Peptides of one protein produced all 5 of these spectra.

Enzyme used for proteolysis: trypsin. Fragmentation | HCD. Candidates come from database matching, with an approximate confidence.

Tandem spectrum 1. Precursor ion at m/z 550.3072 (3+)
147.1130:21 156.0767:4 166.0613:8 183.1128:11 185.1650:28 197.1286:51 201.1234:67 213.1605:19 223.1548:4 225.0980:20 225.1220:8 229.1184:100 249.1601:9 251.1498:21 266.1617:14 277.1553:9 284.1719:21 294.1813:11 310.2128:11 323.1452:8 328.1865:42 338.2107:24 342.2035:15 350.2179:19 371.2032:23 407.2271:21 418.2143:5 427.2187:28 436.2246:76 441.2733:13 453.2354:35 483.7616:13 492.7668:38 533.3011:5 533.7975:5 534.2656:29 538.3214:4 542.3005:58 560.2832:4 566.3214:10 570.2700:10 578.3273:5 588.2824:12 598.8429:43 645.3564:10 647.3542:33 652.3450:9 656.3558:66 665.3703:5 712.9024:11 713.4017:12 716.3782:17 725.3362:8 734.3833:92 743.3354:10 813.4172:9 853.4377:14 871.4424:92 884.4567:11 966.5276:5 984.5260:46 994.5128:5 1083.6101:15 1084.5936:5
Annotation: y1 147.1130; internal SL-H2O 183.1128; internal IV-CO 185.1650; a2 197.1286; internal SL 201.1234; internal IV 213.1605; internal IH-CO 223.1548; internal HS 225.0980; b2 225.1220; internal LD 229.1184; internal LY-CO 249.1601; internal IH 251.1498; y2-H2O 266.1617; internal LY 277.1553; y2 284.1719; a3 310.2128; internal DIV 328.1865; b3 338.2107; internal LLD 342.2035; internal VIH 350.2179; y3 371.2032; y7-H2O(2+) 427.2187; y7(2+) 436.2246; internal LDIV 441.2733; b4 453.2354; y8-H2O(2+) 483.7616; y8(2+) 492.7668; y9-H2O(2+) 533.3011; y9-H2O(2+)+i 533.7975; y4 534.2656; a5 538.3214; y9(2+) 542.3005; b5 566.3214; y10(2+) 598.8429; y5 647.3542; y11(2+) 656.3558; y12(2+) 712.9024; y12(2+)+i 713.4017; y6-H2O 716.3782; y6 734.3833; y7-H2O 853.4377; y7 871.4424; y8 984.5260
Rank 1: [Gln->pyro-Glu]-QLLDIVIHSLYSHK (very high, 99%)

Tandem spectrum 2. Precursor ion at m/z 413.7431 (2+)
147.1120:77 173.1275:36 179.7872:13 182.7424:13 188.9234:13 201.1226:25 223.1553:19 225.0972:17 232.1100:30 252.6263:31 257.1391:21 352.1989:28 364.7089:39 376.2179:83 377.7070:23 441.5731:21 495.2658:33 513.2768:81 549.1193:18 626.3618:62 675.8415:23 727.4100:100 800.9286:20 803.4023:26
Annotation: y1 147.1120; a2 173.1275; b2 201.1226; y4(2+) 257.1391; internal TLH 352.1989; y3 376.2179; y4-H2O 495.2658; y4 513.2768; y5 626.3618; y6 727.4100
Rank 1: VTLHTQK (very high, 99%)

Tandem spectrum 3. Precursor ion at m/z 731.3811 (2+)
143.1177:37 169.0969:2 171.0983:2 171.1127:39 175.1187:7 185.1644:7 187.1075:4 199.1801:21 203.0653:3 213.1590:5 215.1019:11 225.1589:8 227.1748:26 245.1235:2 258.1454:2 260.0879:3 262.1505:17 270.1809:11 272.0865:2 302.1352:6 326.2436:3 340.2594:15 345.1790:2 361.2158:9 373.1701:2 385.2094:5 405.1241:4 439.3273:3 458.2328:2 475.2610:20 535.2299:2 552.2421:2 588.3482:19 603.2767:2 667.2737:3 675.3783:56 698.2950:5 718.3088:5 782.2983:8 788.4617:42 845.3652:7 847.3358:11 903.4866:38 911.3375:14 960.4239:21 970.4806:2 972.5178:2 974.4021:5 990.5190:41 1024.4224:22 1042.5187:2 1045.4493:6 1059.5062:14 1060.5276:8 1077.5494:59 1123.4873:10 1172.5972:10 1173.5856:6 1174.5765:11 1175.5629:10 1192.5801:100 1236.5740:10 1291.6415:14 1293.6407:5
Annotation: a2 143.1177; internal VS-H2O 169.0969; b2 171.1127; y1 175.1187; internal LV-CO 185.1644; internal VS 187.1075; internal DS 203.0653; internal LV 213.1590; internal VD 215.1019; y2-NH3 245.1235; y2 262.1505; b3 270.1809; internal VDS 302.1352; y3 361.2158; b4 385.2094; internal DSSD 405.1241; y4-NH3 458.2328; y4 475.2610; y5 588.3482; y6 675.3783; y7 788.4617; y8 903.4866; y9-H2O 972.5178; y9 990.5190; y10-NH3 1060.5276; y10 1077.5494; y11-H2O 1174.5765; y11-NH3 1175.5629; y11 1192.5801; y12 1291.6415
Rank 1: GLVDSSDLSLNVSR (very high, 99%)
Another precursor seems to contribute: IILVIEDDETM[Oxidation]R [z=2] - b2 227.1748; b3 340.2594; b4 439.3273; y4 552.2421; y5 667.2737; y6 782.2983; y7 911.3375; y8 1024.4224; y9 1123.4873; y10 1236.5740

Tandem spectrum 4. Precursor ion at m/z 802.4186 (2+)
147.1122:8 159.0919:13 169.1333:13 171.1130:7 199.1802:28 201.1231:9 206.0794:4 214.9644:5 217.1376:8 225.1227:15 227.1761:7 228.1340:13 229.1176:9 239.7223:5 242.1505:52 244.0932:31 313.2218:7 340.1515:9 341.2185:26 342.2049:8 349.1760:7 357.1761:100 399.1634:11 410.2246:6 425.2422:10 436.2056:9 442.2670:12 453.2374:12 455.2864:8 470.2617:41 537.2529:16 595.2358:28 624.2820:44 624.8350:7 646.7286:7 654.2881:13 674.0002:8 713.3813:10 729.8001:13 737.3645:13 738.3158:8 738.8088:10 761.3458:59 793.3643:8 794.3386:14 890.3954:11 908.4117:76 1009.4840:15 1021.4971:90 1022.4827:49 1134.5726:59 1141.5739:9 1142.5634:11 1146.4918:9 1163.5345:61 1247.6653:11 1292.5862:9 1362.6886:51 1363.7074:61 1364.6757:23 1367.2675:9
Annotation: y1 147.1122; internal LL-CO 199.1802; internal DL-CO 201.1231; b2-NH3 225.1227; internal LL 227.1761; internal DL 229.1176; b2 242.1505; internal QD 244.0932; b3-NH3 340.1515; internal DLL 342.2049; y3 349.1760; b3 357.1761; y4 436.2056; a4 442.2670; b4-NH3 453.2374; internal DLLL 455.2864; b4 470.2617; y5 537.2529; y6 624.2820; y13-NH3(2+) 737.3645; y7 761.3458; y8-H2O 890.3954; y8 908.4117; y9 1021.4971; y10 1134.5726; y11 1247.6653; y12 1362.6886
Rank 1: LQDLLLFHSTSSDK (very high, 99%)

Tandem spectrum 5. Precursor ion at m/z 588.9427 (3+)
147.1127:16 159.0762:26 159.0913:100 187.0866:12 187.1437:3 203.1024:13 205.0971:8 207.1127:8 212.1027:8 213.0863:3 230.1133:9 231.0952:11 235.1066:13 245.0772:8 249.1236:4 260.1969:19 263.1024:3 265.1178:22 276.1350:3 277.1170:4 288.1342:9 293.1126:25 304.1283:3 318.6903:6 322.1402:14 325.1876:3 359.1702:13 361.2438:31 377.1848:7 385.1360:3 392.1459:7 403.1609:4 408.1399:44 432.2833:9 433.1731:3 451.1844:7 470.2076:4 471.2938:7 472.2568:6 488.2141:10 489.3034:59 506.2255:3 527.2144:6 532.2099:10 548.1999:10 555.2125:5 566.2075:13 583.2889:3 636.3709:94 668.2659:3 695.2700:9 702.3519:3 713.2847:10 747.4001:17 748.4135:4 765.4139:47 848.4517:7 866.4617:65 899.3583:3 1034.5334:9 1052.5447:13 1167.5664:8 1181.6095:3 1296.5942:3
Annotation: y1 147.1127; b2 159.0762; immonium W 159.0913; internal FG 205.0971; internal AY-CO 207.1127; internal GAT-H2O 212.1027; internal GAT 230.1133; internal AY 235.1066; internal ED 245.0772; internal EF-CO 249.1236; y2 260.1969; internal DF 263.1024; internal YE-CO 265.1178; internal FGA 276.1350; internal EF 277.1170; internal WT 288.1342; internal YE 293.1126; b3-H2O 304.1283; y6(2+) 318.6903; b3 322.1402; y3 361.2438; internal FGAT 377.1848; internal EDF 392.1459; internal YED 408.1399; y4 432.2833; b4-H2O 433.1731; b4 451.1844; y5-H2O 471.2938; y5 489.3034; b5-H2O 548.1999; internal YEDF 555.2125; b5 566.2075; y6 636.3709; b6-H2O 695.2700; b6 713.2847; y7-H2O 747.4001; y7 765.4139; y8-H2O 848.4517; y8 866.4617; b7 899.3583; y9-H2O 1034.5334; y9 1052.5447; y10-H2O 1181.6095
Rank 1: SAYEDFWTEFGATLK (very high, 99%)

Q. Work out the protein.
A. Chaperone protein HtpG (htpG, P61184, Bdellovibrio bacteriovorus).

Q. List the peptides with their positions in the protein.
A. QLLDIVIHSLYSHK (14-27), VTLHTQK (135-141), GLVDSSDLSLNVSR (317-330), SAYEDFWTEFGATLK (363-377), LQDLLLFHSTSSDK (390-403).

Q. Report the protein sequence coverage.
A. 64 of 625 residues, which is 10%.